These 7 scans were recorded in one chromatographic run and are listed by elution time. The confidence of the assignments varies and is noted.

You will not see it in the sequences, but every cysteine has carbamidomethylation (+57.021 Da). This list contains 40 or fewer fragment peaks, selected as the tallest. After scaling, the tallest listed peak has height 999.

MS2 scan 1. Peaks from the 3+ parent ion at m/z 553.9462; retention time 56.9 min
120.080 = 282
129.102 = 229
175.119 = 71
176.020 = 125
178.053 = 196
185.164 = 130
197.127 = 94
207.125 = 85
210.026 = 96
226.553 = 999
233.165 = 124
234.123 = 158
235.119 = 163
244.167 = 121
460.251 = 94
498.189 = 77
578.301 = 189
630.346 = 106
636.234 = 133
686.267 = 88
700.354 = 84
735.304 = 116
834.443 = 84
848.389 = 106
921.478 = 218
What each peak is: 175.119: y1, 460.251: y4, 630.346: y6, 834.443: y8, 921.478: y9, 578.301: y11^2, 234.123: a2, 120.080: Imm-F
Sequence: NFGSVPHSGFGLGVER - 90%
Observed mass: 1658.817 Da; Order taken from the database: N1-V5, P6-H7, G9-F10, G11-L12, G13-E15

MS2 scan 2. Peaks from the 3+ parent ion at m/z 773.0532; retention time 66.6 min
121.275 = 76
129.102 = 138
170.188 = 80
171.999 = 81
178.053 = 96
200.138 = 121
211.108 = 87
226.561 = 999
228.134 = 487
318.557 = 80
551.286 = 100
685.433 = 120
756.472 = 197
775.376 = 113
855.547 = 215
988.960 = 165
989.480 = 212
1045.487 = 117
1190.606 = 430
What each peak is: 551.286: y5, 1190.606: y11, 988.960: y18^2, 228.134: b2, 129.102: y1-H2O, 989.480: y9-NH3, 211.108: b2-NH3, 200.138: a2
Sequence: INIGDWANDKPSEQVVSGPYK - 60%
Observed mass: 2316.138 Da

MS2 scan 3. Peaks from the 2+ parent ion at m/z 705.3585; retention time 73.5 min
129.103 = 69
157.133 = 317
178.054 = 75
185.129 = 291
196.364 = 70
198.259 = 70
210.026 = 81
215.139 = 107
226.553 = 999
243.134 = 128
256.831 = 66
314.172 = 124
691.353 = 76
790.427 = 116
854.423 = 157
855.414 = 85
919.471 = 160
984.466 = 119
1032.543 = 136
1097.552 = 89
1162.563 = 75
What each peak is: 691.353: y6, 854.423: y7, 185.129: b2, 314.172: b3, 1032.543: y9-CH4SO, 157.133: a2
Sequence: ALELEYNM(+15.99)ALAR - 90%
Observed mass: 1408.702 Da; Order taken from the database: A1-L2, L4-E5, N7-R12

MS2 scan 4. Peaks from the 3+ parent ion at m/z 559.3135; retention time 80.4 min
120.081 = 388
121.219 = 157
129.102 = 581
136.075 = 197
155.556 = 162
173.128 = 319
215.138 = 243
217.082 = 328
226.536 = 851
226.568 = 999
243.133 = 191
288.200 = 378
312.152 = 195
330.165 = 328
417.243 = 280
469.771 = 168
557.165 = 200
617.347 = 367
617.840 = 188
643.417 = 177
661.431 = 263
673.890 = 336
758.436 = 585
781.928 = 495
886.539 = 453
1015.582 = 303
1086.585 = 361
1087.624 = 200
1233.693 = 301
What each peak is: 288.200: y2, 417.243: y3, 643.417: y5, 758.436: y6, 886.539: y7, 1015.582: y8, 1233.693: y10, 617.347: y10^2, 673.890: y11^2, 781.928: y13^2, 330.165: b3, 173.128: a2, 215.138: internal-EL-CO, 217.082: internal-SE, 243.133: internal-EL, 120.081: Imm-F
Sequence: LSELFAEKDILELR - 99%
Observed mass: 1674.919 Da; Order taken from the database: S2-E3, F5-A6, L13-R14

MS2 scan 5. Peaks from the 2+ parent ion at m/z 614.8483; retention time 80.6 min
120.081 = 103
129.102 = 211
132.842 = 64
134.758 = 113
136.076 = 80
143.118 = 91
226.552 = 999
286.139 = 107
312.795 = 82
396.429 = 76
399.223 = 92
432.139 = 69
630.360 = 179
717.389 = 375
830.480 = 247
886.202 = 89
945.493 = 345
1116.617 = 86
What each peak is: 717.389: y6, 830.480: y7, 286.139: b3, 399.223: b4, 143.118: a2
Sequence: LGDLLLGDEKR - 90%
Observed mass: 1227.682 Da; Order taken from the database: L1-D3, L6-R11

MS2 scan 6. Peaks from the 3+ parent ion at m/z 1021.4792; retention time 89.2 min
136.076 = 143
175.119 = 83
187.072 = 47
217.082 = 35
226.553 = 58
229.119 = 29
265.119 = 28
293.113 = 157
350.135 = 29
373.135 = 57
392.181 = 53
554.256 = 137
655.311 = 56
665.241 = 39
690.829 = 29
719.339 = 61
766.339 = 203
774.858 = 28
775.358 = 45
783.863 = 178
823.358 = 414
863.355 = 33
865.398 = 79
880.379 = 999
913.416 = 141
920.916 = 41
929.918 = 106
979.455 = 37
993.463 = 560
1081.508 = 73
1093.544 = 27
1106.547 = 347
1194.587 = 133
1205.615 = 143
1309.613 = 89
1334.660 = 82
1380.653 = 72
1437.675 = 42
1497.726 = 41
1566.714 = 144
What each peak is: 1093.544: b19^2, 775.358: b13-H2O^2, 136.076: Imm-Y
Sequence: YKTNPHFLFNSMSTAVSM(+15.99)IDLGESNDK - 40%; YKTNPHFLFNSM(+15.99)STAVSMIDLGESNDK - 20%
The fragments leave the site open.
Observed mass: 3061.416 Da
Further peaks fit a co-eluting peptide: TDANGVAHFPAIDAGEYEVIIGGPDSYER (3+), giving 175.119: y1, 217.082: b2, 554.256: y4, 766.339: y6, 823.358: y7, 880.379: y8, 913.416: b9, 993.463: y9, 1081.508: b11, 1106.547: y10, 1194.587: b12, 1205.615: y11, 1309.613: b13, 1334.660: y12, 1380.653: b14, 1437.675: b15, 1497.726: y13, 1566.714: b16

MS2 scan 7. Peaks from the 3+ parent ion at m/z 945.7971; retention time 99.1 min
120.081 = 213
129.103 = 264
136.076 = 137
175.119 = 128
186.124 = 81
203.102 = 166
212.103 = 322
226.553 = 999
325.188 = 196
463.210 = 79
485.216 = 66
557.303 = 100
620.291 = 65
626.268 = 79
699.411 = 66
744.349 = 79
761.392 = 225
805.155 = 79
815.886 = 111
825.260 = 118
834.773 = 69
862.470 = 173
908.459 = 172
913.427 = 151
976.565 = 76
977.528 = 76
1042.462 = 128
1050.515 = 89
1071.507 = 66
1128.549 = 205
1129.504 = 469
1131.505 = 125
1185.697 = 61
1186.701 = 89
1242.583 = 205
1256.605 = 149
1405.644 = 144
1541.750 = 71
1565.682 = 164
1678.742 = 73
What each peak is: 175.119: y1, 557.303: y5, 761.392: y7, 908.459: y8, 1128.549: y10, 1256.605: y11, 1050.515: b9, 620.291: y11-NH3^2, 120.081: Imm-F, 136.076: Imm-Y
Sequence: TSIKFPFDNMLDGIQGYFGFPEGVR - 90%
Observed mass: 2834.369 Da; Order taken from the database: T1-N9, M10-I14, G16-Y17, G19-F20, P21-V24

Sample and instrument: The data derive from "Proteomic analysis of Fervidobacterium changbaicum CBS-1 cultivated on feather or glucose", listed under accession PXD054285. The analysed material came from Fervidobacterium changbaicum. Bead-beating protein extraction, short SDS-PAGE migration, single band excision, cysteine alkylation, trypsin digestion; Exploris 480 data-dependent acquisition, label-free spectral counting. The sample: strain: CBS-1; genome: CP026721. Proteolysis: trypsin. Source instrument: Orbitrap Exploris 480.